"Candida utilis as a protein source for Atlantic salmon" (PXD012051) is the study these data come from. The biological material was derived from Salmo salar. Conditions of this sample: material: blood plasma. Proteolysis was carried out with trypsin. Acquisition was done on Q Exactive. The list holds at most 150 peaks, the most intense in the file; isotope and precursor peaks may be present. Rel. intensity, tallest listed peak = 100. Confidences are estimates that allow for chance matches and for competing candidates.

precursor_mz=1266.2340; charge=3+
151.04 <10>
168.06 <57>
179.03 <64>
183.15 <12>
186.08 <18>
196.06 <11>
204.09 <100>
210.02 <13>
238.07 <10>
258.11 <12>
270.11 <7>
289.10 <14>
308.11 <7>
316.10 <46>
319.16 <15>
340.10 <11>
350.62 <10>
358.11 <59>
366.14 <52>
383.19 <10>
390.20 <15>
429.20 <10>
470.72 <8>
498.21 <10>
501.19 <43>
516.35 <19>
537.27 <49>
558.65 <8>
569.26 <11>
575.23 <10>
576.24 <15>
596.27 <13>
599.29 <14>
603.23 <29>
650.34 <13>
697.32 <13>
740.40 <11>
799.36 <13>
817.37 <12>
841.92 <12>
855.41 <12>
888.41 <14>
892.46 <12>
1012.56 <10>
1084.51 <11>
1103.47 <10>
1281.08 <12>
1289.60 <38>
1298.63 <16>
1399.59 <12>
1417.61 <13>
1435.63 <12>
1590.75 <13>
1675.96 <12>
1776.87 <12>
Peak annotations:
* 319.16 = y3
* 390.20 = y4
* 537.27 = y5
* 650.34 = y6
* 603.23 = b6
* 817.37 = b8
* 888.41 = b9
* 1417.61 = b26++
* 799.36 = b8-H2O
* 1084.51 = b11-H2O
* 1298.63 = b13-H2O
Assignment: C(pyrocam)APPGHTLALTLTHLDMEDSDGC(cam)ENDALEIFADGK
Reliability: 0.35